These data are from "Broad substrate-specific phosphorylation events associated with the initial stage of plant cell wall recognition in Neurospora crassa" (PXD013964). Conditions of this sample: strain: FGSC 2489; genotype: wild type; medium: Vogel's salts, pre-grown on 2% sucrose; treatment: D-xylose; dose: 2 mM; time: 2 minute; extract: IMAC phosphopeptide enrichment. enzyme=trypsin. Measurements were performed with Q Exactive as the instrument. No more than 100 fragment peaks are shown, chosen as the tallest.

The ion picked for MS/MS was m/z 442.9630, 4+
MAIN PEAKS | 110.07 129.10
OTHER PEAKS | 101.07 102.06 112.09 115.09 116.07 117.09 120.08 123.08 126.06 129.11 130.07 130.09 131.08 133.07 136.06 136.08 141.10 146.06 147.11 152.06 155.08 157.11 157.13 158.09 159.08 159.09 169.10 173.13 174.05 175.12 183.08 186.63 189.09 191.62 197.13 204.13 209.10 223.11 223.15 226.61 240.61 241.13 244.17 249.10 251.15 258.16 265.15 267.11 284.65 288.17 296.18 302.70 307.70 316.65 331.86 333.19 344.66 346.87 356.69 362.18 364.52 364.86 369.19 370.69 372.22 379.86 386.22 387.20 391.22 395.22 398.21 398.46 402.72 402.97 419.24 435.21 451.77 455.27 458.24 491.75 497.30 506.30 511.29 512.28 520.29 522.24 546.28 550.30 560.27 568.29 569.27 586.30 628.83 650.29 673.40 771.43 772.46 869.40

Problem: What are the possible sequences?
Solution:
1. RRS(+79.97)FIELHQAEM(+15.99)R (very high, 99%)

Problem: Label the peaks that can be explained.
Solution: [(101.07, "imm(Q)"), (102.06, "imm(E)"), (110.07, "imm(H)"), (112.09, "imm(R-NH3)"), (120.08, "imm(F)"), (129.11, "a1"), (157.11, "b2++"), (158.09, "y1-NH3"), (175.12, "y1"), (191.62, "b3-H3PO4++"), (240.61, "b3++"), (258.16, "y2-CH4SO"), (265.15, "b4-H3PO4++"), (296.18, "b2-NH3"), (316.65, "y5-H2O++"), (370.69, "b5++"), (386.22, "b6-H3PO4++"), (387.20, "y3-CH4SO"), (435.21, "b6++"), (458.24, "y4-CH4SO"), (491.75, "b7++"), (511.29, "b8-H3PO4++"), (522.24, "y4"), (560.27, "b8++"), (586.30, "y5-CH4SO"), (650.29, "y5"), (771.43, "b6-H3PO4"), (869.40, "b6")]

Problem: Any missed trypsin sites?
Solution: 2 missed: after R1 and R2.

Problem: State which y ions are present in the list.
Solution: y1, y4 and y5.

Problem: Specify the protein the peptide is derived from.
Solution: Uncharacterized protein (NCU03260, Q7SEG8), residues 230 to 242.

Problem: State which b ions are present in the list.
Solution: b2, b3, b5, b6, b7 and b8.